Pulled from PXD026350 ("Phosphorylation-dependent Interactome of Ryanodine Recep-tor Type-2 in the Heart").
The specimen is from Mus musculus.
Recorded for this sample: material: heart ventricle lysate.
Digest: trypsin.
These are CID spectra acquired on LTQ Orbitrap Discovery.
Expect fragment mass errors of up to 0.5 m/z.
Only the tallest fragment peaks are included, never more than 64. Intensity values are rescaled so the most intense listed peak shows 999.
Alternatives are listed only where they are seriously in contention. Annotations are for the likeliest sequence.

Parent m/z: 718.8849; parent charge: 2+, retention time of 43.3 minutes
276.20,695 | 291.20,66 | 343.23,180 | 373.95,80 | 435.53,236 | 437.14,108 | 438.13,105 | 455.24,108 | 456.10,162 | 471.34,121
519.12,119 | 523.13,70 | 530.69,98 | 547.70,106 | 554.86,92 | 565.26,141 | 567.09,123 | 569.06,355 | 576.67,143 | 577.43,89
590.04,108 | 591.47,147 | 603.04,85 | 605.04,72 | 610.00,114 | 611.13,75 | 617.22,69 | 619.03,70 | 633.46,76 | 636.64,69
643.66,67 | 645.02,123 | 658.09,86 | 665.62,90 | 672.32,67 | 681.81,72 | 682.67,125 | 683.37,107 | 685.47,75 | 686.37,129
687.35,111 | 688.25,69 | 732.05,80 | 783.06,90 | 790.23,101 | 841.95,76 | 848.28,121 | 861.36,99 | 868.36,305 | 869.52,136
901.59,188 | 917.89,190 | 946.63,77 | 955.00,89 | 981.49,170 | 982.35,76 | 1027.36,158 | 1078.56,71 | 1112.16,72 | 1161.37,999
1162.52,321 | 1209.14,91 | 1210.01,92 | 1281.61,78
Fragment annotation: 276.20 = y2, 343.23 = b3, 456.10 = b4, 519.12 = y4, 547.70 = y8(2+), 569.06 = b5, 732.05 = b6, 868.36 = y6, 869.52 = y6+i, 981.49 = y7, 982.35 = y7+i, 1161.37 = b9, 1162.52 = b9+i
Assignment: [Carbamidomethyl]-VADLLYWKDTR [likely, 70%]
Precursor neutral mass: 1435.755 Da